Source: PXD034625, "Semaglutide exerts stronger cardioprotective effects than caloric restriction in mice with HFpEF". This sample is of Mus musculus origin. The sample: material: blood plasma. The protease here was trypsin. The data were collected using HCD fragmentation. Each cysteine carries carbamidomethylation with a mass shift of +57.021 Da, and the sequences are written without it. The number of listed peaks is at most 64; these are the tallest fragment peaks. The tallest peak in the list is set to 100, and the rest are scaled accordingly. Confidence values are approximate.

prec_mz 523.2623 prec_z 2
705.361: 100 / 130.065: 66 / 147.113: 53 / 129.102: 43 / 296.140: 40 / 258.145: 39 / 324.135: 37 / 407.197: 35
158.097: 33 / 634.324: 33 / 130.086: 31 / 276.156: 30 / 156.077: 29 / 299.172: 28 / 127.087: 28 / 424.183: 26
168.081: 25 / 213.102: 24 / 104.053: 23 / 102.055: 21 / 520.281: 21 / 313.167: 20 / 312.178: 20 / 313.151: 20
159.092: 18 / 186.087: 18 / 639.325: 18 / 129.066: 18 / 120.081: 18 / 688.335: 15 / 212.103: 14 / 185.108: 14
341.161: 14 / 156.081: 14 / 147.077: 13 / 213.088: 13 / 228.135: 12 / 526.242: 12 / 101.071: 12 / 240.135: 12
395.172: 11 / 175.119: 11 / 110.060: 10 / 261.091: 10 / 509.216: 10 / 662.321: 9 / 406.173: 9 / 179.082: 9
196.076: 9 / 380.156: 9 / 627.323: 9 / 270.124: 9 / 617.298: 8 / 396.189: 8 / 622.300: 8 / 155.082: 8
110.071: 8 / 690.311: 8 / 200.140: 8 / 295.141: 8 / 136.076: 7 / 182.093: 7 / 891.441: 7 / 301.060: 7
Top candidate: [Delta:H(2)C(2)]-QWANLMEK
Confidence: 0.85
Next best: anything else 0.15
Mass error: +3.6 ppm | Matched intensity: 58% | Backbone bonds with an ion: 7 of 7 | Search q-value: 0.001 | Organism: Mus musculus | Neutral mass: 1044.510 Da | Order not fixed by the main ion series: none
Identified fragments: [(101.071, "imm. Q"), (102.055, "imm. E"), (104.053, "imm. M"), (127.087, "a(1)"), (129.102, "y(1)-18"), (130.086, "y(1)-17"), (147.113, "y(1)"), (155.082, "b(1)"), (159.092, "imm. W"), (186.087, "internal-AN"), (200.140, "internal-NL-28"), (228.135, "internal-NL"), (258.145, "y(2)-18"), (261.091, "internal-ME"), (276.156, "y(2)"), (299.172, "internal-ANL"), (313.167, "a(2)"), (324.135, "b(2)-17"), (341.161, "b(2)"), (395.172, "b(3)-17"), (407.197, "y(3)"), (509.216, "b(4)-17"), (520.281, "y(4)"), (526.242, "b(4)"), (617.298, "y(5)-17"), (622.300, "b(5)-17"), (634.324, "y(5)"), (639.325, "b(5)"), (688.335, "y(6)-17"), (705.361, "y(6)"), (891.441, "y(7)")]